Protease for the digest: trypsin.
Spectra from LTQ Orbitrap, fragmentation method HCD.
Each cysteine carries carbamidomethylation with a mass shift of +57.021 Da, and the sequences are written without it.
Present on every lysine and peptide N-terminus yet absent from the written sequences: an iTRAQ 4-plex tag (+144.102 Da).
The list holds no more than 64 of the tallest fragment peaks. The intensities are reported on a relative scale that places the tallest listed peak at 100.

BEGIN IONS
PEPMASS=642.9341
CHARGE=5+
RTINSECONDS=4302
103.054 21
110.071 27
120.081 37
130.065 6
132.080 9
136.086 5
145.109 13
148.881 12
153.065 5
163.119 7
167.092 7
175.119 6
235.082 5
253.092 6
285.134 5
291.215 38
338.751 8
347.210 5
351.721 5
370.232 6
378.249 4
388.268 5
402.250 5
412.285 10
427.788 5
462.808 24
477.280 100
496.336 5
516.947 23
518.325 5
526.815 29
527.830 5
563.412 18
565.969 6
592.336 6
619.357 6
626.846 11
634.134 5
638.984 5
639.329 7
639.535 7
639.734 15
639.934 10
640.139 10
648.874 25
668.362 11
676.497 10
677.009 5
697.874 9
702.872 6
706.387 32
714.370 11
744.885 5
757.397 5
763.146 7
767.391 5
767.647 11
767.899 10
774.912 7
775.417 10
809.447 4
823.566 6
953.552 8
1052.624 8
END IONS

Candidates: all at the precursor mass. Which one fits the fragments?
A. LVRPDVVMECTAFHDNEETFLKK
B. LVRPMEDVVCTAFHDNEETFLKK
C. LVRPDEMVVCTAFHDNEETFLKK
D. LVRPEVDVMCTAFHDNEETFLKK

D fits best.

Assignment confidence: almost certain
Annotation: 477.280 is b7++, 291.215 is y1, 120.081 is imm(F), 706.387 is y9++, 526.815 is b8++, 110.071 is imm(H), 648.874 is y8++, 462.808 is y5++, 516.947 is y10+++, 563.412 is y2, 639.734 is p-NH3^5 iso1, 145.109 is tag ion, 676.497 is y3, 640.139 is p-NH3^5 iso3, 412.285 is y4++, 775.417 is y10++ iso1, 639.934 is p-NH3^5 iso2, 697.874 is y9-NH3++, 953.552 is b7, 338.751 is y3++, 1052.624 is b8, 774.912 is y10++, 639.535 is p-NH3^5, 592.336 is b9++, 823.566 is y4, 565.969 is y11+++, 253.092 is internal HD, 370.232 is b5++, 496.336 is b3-NH3, 638.984 is b15+++, 285.134 is internal FH, 518.325 is y6-H2O++